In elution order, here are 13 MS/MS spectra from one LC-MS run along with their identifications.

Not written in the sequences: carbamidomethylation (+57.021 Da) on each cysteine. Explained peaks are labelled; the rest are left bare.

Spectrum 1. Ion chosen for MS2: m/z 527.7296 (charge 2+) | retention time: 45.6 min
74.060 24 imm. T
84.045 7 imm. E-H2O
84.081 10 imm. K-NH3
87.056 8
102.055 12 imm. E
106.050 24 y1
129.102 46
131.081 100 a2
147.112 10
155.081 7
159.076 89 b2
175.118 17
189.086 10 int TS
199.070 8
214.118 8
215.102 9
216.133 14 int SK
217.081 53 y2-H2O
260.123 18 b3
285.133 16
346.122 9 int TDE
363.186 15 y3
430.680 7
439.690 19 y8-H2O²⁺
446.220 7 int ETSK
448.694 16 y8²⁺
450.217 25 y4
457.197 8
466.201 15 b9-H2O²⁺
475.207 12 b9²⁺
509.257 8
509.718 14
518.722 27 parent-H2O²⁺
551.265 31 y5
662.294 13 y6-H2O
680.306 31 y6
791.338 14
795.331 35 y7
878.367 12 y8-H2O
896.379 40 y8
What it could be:
1. SATDETSKES (confidence 0.99)
Elemental formula: C40H67N11O22 | Explained intensity: 79% | Observed mass: 1053.445 Da

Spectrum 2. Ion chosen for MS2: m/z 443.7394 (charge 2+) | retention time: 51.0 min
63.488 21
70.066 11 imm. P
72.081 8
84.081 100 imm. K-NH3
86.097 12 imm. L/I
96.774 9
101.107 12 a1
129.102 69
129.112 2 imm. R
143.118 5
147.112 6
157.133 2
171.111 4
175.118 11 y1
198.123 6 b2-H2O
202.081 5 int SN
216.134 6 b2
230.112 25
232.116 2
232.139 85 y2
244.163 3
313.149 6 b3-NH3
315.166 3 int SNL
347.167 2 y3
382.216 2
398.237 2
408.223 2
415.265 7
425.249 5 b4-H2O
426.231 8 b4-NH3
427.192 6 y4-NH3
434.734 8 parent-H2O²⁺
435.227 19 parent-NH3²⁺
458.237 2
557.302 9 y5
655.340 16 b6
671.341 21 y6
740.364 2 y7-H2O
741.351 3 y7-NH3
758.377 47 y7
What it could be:
1. KSNLPDGR (confidence 0.99)
Elemental formula: C36H63N13O13 | Explained intensity: 71% | Observed mass: 885.464 Da

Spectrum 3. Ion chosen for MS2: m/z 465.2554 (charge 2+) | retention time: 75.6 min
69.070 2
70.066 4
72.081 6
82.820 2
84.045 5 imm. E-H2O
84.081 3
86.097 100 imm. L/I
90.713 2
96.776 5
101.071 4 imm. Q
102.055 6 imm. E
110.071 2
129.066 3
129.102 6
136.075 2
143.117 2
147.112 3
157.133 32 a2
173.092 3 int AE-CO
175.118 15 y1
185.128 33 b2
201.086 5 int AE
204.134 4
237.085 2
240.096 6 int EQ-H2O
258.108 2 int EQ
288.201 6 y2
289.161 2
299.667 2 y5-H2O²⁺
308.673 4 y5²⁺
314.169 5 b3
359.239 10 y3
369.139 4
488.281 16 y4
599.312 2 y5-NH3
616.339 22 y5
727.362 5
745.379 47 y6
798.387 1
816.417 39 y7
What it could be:
1. IAEQEAIR (confidence 0.99)
Elemental formula: C39H68N12O14 | Explained intensity: 86% | Observed mass: 928.496 Da

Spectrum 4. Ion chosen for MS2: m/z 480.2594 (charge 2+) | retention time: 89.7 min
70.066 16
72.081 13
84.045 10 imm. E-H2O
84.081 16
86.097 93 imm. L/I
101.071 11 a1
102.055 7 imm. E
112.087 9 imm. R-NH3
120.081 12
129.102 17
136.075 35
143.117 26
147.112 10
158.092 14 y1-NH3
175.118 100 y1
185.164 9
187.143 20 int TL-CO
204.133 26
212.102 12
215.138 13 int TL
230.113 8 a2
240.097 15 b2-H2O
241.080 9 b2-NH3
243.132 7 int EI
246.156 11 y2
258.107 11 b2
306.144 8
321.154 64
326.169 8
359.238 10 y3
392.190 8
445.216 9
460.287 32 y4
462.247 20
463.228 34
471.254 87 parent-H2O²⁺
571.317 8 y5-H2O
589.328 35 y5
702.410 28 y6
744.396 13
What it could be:
1. QEIETLAR (confidence 0.99)
Elemental formula: C40H70N12O15 | Explained intensity: 60% | Observed mass: 958.504 Da

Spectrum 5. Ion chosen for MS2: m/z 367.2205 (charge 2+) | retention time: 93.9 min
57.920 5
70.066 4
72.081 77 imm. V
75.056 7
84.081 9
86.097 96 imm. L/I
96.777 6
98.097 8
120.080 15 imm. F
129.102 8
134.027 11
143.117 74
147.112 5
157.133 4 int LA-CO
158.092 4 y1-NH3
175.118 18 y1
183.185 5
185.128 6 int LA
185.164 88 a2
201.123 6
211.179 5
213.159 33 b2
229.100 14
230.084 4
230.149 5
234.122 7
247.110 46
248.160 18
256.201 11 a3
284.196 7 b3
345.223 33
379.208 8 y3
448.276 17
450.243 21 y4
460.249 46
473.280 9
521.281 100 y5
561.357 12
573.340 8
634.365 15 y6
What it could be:
1. VLAAGFR (confidence 0.98)
Elemental formula: C34H56N10O8 | Explained intensity: 57% | Observed mass: 732.426 Da

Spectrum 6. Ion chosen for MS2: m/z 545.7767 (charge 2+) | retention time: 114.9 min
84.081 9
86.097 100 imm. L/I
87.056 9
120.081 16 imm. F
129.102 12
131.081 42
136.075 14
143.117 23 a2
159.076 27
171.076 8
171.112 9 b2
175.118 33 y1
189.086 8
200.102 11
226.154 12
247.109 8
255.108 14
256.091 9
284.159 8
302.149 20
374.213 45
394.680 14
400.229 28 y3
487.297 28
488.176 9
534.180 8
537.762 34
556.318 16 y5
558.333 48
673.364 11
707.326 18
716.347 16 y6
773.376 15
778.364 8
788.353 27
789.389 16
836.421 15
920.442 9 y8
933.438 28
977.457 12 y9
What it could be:
1. IGGFCGVPQR (confidence 0.99)
Elemental formula: C47H75N15O13S | Explained intensity: 33% | Observed mass: 1089.539 Da

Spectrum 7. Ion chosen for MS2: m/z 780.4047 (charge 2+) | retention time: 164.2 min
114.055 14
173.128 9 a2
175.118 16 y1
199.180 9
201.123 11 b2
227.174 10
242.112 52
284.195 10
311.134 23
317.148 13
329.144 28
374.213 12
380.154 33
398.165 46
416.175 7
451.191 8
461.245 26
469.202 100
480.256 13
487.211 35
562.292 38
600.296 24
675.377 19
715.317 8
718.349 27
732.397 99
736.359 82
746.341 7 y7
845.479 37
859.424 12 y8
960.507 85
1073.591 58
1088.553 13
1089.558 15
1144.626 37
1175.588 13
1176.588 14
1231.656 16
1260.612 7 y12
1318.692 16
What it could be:
1. SIVSNSIINADAEAR (confidence 0.90)
Elemental formula: C64H110N20O25 | Explained intensity: 6% | Observed mass: 1558.795 Da

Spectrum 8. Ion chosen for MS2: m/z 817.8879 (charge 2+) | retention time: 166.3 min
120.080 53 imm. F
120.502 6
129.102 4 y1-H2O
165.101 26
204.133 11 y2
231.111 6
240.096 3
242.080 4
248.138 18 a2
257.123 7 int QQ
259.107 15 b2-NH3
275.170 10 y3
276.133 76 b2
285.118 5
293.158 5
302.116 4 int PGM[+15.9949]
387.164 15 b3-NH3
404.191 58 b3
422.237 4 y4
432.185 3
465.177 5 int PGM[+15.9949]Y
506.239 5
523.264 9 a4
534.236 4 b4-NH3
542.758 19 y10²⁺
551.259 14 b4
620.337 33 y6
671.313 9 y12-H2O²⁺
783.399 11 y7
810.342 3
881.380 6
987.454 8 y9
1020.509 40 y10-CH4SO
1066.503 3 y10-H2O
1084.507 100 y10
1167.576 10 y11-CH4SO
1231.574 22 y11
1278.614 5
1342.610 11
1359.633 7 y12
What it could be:
1. FQQFPGM[+15.9949]YPTFAGK (confidence 0.99)
Elemental formula: C78H107N17O20S | Explained intensity: 87% | Observed mass: 1633.761 Da

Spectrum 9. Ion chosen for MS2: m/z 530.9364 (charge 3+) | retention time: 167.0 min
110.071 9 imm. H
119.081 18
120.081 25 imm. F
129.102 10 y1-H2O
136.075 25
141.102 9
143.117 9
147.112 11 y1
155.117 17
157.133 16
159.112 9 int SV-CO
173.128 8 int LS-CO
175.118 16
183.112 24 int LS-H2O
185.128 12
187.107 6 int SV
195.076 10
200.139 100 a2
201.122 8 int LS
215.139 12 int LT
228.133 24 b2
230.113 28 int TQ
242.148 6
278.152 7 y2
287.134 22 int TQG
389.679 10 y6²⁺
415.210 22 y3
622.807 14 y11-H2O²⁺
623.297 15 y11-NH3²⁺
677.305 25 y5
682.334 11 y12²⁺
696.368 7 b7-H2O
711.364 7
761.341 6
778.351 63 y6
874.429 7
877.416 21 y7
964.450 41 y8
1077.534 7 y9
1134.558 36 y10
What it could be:
1. NLTQGLSVTFDHMK (confidence 0.99)
Elemental formula: C69H111N19O22S | Explained intensity: 79% | Observed mass: 1589.787 Da

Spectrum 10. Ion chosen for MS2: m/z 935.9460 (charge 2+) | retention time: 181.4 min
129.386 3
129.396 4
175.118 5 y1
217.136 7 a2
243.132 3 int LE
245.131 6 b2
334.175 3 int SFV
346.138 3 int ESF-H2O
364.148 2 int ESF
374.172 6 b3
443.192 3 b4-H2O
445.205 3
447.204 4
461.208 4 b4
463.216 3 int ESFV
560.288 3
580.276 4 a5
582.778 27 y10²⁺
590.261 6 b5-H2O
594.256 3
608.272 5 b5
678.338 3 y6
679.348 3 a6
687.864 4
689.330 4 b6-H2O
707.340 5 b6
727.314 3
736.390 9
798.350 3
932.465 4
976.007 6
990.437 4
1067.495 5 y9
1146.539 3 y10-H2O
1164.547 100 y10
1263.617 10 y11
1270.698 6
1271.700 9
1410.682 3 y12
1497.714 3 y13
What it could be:
1. MLESFVPPYESTVTDR (confidence 0.99)
Elemental formula: C83H127N19O28S | Explained intensity: 77% | Observed mass: 1869.877 Da

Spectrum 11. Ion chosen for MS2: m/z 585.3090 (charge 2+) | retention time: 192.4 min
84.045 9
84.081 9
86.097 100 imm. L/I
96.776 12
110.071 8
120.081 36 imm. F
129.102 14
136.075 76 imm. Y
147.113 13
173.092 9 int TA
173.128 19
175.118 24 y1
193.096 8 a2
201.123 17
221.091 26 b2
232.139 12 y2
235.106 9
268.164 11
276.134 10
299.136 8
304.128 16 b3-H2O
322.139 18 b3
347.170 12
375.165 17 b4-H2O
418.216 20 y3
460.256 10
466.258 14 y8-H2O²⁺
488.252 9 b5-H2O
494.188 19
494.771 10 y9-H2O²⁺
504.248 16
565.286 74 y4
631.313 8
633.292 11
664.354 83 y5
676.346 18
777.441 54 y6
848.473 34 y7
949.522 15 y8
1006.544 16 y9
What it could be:
1. YGTALVFWGR (confidence 0.99)
Elemental formula: C57H80N14O13 | Explained intensity: 74% | Observed mass: 1168.603 Da

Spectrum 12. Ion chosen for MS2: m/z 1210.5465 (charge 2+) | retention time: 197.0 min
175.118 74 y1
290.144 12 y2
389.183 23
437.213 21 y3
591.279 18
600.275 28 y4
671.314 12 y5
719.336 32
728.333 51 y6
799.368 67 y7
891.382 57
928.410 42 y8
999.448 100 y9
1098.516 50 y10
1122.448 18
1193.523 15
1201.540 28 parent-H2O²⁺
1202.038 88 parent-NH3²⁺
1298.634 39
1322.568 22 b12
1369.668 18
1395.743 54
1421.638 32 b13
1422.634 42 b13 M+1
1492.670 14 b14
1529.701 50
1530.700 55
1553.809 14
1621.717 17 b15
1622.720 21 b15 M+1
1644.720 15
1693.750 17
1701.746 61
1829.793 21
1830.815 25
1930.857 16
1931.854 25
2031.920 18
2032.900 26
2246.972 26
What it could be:
1. KM[+15.9949]ETTQGDCAALVAEAGAYFDR (confidence 0.90)
Elemental formula: C101H158N28O37S2 | Explained intensity: 53% | Observed mass: 2419.078 Da

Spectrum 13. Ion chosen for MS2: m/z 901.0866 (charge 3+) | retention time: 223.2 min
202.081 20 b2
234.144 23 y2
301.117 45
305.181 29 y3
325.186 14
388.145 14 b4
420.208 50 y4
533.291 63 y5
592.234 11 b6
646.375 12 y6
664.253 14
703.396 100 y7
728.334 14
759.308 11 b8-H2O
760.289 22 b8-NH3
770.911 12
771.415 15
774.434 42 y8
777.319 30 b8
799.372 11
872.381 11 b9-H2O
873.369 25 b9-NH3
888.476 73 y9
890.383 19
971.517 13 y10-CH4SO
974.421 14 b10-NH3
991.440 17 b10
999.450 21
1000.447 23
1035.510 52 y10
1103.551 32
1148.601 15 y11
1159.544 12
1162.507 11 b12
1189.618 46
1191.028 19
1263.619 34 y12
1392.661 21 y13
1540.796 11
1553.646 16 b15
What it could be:
1. NSGEGFNALTGNFEDLM[+15.9949]NAGILDASK (confidence 0.99)
Elemental formula: C114H177N31O43S | Explained intensity: 70% | Observed mass: 2700.238 Da

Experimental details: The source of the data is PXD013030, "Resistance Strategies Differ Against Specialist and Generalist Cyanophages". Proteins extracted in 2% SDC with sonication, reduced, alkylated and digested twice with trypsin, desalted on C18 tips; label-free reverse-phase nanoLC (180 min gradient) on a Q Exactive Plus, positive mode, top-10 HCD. Sample details: organism: Synechococcus; treatment: cyanophage infection. Protease used: trypsin. Fragmentation | HCD.